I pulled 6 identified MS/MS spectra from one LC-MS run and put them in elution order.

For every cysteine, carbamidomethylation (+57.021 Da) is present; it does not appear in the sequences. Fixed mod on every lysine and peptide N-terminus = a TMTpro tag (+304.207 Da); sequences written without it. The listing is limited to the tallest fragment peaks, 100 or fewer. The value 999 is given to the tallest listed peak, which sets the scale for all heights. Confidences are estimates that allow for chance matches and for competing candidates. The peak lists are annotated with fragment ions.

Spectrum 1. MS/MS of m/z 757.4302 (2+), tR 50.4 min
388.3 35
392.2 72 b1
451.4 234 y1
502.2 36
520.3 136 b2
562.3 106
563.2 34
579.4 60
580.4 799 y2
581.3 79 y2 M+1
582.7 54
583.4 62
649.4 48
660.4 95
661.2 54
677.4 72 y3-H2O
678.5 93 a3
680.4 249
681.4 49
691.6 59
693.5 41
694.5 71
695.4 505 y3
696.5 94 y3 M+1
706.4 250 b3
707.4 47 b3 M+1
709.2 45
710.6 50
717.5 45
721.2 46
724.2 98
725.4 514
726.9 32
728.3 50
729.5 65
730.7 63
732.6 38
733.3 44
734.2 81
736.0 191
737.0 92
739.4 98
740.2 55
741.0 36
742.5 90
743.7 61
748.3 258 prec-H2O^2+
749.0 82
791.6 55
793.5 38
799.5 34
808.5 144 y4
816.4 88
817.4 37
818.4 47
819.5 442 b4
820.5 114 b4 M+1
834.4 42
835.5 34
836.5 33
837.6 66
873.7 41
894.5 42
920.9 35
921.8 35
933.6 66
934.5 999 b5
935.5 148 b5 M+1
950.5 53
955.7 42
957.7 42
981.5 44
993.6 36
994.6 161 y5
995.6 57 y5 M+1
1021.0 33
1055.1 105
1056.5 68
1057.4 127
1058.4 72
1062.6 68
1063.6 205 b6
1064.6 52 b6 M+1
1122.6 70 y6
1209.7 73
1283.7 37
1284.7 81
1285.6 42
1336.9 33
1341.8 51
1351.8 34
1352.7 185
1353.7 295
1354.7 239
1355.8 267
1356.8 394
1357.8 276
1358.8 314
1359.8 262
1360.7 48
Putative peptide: SQWLN(+0.98)EK
Reliability: high, 99%

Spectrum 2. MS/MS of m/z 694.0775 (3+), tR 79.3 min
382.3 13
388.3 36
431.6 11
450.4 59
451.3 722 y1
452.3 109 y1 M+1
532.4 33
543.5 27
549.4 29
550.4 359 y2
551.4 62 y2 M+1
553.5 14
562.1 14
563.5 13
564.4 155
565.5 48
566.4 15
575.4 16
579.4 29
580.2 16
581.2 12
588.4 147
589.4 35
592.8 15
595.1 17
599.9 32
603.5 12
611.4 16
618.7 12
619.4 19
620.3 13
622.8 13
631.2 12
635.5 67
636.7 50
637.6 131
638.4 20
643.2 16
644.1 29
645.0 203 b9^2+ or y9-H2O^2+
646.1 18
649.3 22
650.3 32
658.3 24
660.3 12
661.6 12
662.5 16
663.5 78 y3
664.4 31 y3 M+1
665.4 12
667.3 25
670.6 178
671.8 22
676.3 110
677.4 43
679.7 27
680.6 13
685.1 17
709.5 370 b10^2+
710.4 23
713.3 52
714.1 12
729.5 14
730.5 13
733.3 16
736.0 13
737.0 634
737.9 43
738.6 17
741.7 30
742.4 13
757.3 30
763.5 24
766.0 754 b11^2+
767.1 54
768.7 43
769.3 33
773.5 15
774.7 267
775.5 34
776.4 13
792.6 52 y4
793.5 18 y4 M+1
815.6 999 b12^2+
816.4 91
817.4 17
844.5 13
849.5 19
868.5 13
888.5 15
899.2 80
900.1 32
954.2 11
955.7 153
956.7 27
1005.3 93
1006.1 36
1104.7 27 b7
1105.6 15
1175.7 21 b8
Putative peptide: NILENSEALELVK
Reliability: high, 99%

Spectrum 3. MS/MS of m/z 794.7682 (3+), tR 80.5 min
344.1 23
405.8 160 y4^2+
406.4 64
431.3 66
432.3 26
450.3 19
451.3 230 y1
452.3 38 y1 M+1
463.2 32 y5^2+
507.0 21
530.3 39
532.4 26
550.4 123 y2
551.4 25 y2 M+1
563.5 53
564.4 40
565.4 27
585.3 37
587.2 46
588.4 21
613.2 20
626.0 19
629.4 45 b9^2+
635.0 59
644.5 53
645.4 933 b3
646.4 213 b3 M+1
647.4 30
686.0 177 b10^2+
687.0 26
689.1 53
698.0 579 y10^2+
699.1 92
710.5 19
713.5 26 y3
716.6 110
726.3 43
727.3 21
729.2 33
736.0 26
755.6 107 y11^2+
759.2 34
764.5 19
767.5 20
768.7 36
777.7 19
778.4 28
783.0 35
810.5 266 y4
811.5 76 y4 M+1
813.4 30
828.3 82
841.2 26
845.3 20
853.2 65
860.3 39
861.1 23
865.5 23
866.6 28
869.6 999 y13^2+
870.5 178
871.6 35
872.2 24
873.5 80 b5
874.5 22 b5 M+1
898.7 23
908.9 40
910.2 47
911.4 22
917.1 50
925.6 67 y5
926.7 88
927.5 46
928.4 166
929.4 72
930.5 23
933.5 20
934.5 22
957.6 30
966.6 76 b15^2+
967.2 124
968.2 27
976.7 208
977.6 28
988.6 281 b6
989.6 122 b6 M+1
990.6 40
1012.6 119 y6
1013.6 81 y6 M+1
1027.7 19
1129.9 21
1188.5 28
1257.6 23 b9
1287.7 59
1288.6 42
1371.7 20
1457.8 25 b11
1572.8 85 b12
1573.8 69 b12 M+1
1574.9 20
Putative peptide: NLIPMDPN(+0.98)GLSDPYVK
Reliability: fairly high, 95%

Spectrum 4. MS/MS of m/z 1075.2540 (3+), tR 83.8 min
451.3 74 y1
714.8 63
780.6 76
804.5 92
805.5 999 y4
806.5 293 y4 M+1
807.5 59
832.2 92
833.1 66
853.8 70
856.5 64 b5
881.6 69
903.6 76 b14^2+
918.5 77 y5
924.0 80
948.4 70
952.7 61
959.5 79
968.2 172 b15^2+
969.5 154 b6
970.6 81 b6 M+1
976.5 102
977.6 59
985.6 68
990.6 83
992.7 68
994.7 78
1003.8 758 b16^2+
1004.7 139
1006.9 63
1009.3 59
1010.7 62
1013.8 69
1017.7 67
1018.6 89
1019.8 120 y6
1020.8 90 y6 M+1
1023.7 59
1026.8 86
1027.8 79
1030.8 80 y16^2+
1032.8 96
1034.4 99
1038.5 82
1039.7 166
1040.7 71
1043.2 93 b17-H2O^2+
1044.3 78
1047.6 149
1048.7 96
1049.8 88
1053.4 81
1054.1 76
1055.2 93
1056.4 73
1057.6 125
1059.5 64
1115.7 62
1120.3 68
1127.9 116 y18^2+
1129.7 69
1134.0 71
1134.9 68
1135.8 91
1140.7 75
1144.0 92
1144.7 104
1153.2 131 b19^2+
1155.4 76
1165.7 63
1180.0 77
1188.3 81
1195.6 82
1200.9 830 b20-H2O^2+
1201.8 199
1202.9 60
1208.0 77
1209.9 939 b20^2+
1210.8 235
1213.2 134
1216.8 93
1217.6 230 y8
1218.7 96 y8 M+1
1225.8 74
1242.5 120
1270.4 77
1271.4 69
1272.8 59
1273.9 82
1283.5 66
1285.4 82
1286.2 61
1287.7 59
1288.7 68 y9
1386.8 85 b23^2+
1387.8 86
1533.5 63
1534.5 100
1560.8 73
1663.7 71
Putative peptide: LDGHELPPPIAFDVEAPTTLPPCK with an M+1 precursor
Reliability: high, 99%

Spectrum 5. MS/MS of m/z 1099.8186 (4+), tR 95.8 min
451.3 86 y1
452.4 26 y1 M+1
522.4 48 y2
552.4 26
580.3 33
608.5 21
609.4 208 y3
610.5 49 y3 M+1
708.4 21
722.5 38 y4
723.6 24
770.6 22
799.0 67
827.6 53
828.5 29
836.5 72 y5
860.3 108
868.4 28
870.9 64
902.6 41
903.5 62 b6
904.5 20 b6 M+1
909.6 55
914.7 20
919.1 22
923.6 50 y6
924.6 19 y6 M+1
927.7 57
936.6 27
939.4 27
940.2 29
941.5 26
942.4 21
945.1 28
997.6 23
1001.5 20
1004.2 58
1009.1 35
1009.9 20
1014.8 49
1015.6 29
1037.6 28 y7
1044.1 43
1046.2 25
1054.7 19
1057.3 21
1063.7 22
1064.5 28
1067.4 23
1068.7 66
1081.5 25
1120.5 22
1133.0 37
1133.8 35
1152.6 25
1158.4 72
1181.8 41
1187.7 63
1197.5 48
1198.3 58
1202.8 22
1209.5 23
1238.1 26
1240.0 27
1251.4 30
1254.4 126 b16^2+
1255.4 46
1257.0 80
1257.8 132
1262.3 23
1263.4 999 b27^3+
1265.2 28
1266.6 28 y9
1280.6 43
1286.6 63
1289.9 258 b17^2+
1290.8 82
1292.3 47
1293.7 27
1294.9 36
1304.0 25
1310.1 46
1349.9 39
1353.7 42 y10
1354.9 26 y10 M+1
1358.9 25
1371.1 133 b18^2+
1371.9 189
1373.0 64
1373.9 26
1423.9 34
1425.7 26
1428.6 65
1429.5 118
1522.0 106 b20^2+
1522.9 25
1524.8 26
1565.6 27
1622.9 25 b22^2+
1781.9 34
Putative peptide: ATAELIWLNEKEEEELAYDWSDNNSNISAK with an M+1 precursor
Reliability: high, 99%

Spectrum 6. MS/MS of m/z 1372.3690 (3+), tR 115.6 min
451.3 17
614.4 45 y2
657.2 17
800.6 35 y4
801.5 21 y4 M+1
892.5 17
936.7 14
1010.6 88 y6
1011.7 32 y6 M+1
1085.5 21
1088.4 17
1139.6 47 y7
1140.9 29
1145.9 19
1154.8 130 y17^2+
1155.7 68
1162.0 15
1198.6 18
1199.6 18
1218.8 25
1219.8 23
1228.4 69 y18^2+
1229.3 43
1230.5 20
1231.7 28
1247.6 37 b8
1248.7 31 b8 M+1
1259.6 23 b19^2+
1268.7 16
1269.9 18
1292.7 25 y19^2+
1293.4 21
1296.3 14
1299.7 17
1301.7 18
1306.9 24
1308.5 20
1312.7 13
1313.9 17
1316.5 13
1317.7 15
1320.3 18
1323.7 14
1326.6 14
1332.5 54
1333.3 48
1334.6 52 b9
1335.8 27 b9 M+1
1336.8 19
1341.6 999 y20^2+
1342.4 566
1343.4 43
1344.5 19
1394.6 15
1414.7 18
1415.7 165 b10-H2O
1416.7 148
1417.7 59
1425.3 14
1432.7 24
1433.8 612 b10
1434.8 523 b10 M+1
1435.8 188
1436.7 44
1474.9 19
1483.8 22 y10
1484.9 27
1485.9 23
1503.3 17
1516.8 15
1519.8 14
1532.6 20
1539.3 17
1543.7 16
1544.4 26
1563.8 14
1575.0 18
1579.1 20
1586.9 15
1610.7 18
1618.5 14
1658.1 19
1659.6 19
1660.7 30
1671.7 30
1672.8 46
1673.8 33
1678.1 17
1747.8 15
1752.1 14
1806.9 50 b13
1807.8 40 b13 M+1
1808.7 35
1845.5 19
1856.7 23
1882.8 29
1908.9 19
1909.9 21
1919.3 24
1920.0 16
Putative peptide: VDGWEQDLSVPEFPEGLEWLNTEEPISVYK with an M+1 precursor
Reliability: fairly high, 85%

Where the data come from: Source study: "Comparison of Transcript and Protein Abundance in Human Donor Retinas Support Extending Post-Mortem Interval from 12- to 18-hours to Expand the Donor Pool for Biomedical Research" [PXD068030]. The specimen is from Homo sapiens. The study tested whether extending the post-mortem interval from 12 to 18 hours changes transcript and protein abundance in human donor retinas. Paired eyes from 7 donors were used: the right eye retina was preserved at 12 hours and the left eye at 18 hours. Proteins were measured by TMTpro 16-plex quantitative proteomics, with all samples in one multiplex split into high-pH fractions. The proteins were cleaved with trypsin. Instrument and fragmentation method: Orbitrap Eclipse, CID. Fragment m/z values are accurate only to about 0.5.